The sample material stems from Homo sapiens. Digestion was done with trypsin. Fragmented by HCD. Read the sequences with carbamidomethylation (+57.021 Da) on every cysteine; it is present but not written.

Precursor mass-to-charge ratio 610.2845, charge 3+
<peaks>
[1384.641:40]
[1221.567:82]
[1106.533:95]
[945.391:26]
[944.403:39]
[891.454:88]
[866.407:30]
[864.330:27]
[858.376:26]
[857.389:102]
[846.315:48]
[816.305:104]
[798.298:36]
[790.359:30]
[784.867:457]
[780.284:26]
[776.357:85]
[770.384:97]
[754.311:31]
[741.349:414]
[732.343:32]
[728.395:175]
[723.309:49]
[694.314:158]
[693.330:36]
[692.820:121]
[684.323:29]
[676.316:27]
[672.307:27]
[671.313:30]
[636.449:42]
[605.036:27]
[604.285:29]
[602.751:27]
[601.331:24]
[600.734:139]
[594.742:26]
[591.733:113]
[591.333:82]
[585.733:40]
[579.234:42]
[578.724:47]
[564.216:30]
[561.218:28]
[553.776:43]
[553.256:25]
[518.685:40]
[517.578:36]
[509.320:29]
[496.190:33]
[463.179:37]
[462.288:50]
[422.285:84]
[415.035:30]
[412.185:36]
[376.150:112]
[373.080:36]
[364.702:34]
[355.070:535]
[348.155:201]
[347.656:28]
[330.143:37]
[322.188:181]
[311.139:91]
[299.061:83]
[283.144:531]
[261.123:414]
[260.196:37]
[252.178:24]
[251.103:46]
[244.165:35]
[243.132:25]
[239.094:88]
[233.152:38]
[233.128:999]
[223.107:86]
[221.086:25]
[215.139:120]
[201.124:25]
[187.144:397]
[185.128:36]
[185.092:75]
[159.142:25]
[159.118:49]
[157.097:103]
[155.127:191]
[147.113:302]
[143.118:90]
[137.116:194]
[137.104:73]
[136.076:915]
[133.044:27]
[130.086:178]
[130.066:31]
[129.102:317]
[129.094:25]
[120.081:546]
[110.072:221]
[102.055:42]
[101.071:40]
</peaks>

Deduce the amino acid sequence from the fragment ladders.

The precursor ion (m/z 610.2845, charge 3+) has a neutral mass of 1827.832 Da.

y ladder (C-terminus first), start = water + proton (19.018):
y1 147.113: +128.095 = K
y2 260.196: +113.083 = L/I
y4 462.288: +202.092 = a gap that may be A + M, or T + T (this step gives no order)
y5 591.333: +129.045 = E
y6 728.395: +137.062 = H
y7 891.454: +163.059 = Y
y9 1106.533: +215.079 = a gap that may be N + T, or Q + S (this step gives no order)
y10 1221.567: +115.034 = D
y11 1384.641: +163.074 = Y
MH+ minus the last y ion: 444.20 = a gap, not read here

b ions read from the N-terminal end; the starting point is a proton (1.007):
b2 261.123: +260.116 = a gap that may be L/I + M(+15.99), or P + Y (this step gives no order)
b3 348.155: +87.032 = S
b ion 723.309: +375.154 = a gap, not read here

Given the precursor mass, the b ion at 348.155 and the y ion at 1384.641 break bonds that are 97.05 apart: P

Combined: (260.116 Da)SPYD(215.079 Da)YHE(202.092 Da)LK. These steps give only the mass of each gap. I and L are not distinguished.

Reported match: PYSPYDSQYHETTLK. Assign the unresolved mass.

260.116: PY, 260.116 by calculation
215.079: SQ, 215.091 by calculation
202.092: TT, 202.095 by calculation
The peptide's calculated mass is 1827.832 Da.

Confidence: 99%
Ion assignments: {"Imm-Q": 101.071, "Imm-E": 102.055, "Imm-H": 110.072, "y1-H2O": 129.102, "y1-NH3": 130.086, "Imm-Y": 136.076, "y1": 147.113, "int SP-CO": 157.097, "int SP": 185.092, "int TL-CO": 187.144, "int TL": 215.139, "int YS-CO": 223.107, "a2": 233.128, "int YS": 251.103, "y2": 260.196, "b2": 261.123, "b3-H2O": 330.143, "b3": 348.155, "y6++": 364.702, "int PYD": 376.150, "y4": 462.288, "int SPYD": 463.179, "y9++": 553.776, "y5": 591.333, "precursor-H2O+++": 604.285, "y11-NH3++": 684.323, "y11++": 692.820, "b6": 723.309, "y6": 728.395, "y12-H2O++": 732.343, "y12++": 741.349, "y13-NH3++": 776.357, "y13++": 784.867, "y14-H2O++": 857.389, "y14++": 866.407, "y7": 891.454, "y9": 1106.533, "y10": 1221.567, "y11": 1384.641}